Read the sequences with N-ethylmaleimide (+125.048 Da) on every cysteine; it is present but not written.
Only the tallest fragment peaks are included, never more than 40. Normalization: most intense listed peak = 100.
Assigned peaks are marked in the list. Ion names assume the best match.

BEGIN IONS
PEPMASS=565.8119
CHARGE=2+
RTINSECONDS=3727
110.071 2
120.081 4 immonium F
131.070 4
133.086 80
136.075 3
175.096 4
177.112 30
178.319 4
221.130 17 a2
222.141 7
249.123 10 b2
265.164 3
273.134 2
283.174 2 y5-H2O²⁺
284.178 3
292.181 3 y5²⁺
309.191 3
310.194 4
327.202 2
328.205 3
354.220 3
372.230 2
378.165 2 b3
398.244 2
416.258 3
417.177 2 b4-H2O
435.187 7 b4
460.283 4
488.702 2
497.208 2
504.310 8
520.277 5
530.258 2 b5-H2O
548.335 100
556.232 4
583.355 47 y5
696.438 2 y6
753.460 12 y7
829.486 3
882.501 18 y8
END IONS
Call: TFEGIPPLTR
Confidence: leaning, 75%
Other candidates: none of these - doubtful, 25%

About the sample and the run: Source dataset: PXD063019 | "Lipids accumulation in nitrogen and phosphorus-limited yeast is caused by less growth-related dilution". Species listed for the study: Yarrowia lipolytica and Rhodotorula toruloides. Sample conditions: strain: IFO0880; material: cells; method: label-free data-dependent acquisition, Orbitrap Fusion Lumos. Digested with trypsin. These are HCD spectra.